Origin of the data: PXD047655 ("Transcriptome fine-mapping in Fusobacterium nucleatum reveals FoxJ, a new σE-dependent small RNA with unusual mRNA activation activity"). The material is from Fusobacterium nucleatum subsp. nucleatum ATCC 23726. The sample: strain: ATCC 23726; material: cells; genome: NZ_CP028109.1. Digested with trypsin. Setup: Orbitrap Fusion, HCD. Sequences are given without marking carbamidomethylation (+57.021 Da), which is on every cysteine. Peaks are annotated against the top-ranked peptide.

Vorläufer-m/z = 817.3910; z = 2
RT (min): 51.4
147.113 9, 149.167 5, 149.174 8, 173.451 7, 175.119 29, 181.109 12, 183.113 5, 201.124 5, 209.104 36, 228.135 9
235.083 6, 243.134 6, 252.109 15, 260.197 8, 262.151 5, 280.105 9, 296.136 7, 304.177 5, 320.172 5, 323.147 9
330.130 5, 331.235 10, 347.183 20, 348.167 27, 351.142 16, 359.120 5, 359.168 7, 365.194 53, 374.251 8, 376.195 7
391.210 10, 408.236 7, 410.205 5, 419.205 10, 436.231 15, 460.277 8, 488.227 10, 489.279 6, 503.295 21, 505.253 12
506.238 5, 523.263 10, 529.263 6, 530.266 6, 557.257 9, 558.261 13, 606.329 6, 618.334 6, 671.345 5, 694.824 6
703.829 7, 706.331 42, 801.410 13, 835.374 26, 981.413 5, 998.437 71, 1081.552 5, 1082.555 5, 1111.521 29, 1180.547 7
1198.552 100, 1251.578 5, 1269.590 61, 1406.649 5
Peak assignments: 175.119 (y1) | 262.151 (y2) | 376.195 (y3) | 489.279 (y4) | 706.331 (y6) | 835.374 (y7) | 998.437 (y8) | 1111.521 (y9) | 1198.552 (y10) | 1269.590 (y11) | 1406.649 (y12) | 703.829 (y12²⁺) | 228.135 (b2) | 365.194 (b3) | 436.231 (b4) | 523.263 (b5) | 359.168 (y3-NH3) | 981.413 (y8-NH3) | 1180.547 (y10-H2O) | 1251.578 (y11-H2O) | 694.824 (y12-H2O²⁺) | 347.183 (b3-H2O) | 348.167 (b3-NH3) | 419.205 (b4-NH3) | 505.253 (b5-H2O) | 506.238 (b5-NH3) | 618.334 (b6-H2O) | 408.236 (a4) | 181.109 (HA-CO internal) | 183.113 (SI-H2O internal) | 201.124 (SI internal) | 209.104 (HA internal) | 252.109 (NH internal) | 296.136 (HAS internal) | 323.147 (NHA internal)
Best candidate: LNHASIYEGCINSR, 99%
Modifications: only the fixed ones; Theoretical neutral mass: 1632.7678 Da; Error: -0.2 ppm; Explained intensity: 74%; Bond coverage: 11 of 13; Measured neutral mass: 1632.767 Da